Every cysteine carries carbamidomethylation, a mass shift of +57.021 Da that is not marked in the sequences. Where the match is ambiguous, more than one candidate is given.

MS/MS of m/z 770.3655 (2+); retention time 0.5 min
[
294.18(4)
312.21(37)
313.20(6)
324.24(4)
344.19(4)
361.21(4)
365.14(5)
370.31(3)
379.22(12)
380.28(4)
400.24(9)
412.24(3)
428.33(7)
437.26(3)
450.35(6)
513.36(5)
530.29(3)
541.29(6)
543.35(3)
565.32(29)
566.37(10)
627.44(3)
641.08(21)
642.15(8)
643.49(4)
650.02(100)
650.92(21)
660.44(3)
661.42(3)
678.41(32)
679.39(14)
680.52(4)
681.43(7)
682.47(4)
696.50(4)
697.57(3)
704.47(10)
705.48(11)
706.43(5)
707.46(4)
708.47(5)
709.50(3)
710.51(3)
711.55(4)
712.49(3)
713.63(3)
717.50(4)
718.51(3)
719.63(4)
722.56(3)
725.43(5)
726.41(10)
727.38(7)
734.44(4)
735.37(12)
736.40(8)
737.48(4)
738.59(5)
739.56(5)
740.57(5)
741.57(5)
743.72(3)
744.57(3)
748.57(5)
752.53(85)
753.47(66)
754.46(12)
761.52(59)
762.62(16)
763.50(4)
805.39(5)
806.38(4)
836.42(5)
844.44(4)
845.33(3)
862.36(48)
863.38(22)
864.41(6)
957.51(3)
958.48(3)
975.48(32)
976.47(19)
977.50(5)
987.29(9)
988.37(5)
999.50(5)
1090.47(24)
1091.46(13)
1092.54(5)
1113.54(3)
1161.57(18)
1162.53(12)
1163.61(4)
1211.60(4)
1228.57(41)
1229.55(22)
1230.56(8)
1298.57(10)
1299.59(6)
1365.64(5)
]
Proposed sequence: LQHADIGTYNDHR
P(correct): 0.99
Lower-ranked matches: -
PTMs: none
Elemental formula: C65H98N22O22
Explained intensity: 57%
Backbone bonds with an ion: 11 of 12
Measured neutral mass: 1538.716 Da
Order not shown by the fragments: L1-Q2
Ion assignments: y2-H2O+ at 294.18, y2+ at 312.21, b3-H2O+ at 361.21, b3+ at 379.22, b3+ M+1 at 380.28, b4+ at 450.35, y4+ at 541.29, b5+ at 565.32, b5+ M+1 at 566.37, y11++ at 650.02, b6-H2O+ at 660.44, b6+ at 678.41, b6+ M+1 at 679.39, y5+ at 704.47, b7+ at 735.37, parent-H2O++ at 761.52, y6+ at 805.39, b8+ at 836.42, y7-H2O+ at 844.44, y7+ at 862.36, y7+ M+1 at 863.38, y8-H2O+ at 957.51, y8-NH3+ at 958.48, y8+ at 975.48, y8+ M+1 at 976.47, b9+ at 999.50, y9+ at 1090.47, y9+ M+1 at 1091.46, b10+ at 1113.54, y10+ at 1161.57, y10+ M+1 at 1162.53, b11-NH3+ at 1211.60, b11+ at 1228.57, b11+ M+1 at 1229.55, y11+ at 1298.57, y11+ M+1 at 1299.59, b12+ at 1365.64

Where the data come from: Cleavage enzyme: trypsin. The spectra were recorded on LTQ Orbitrap Velos. Expect fragment mass errors of up to 0.5 m/z.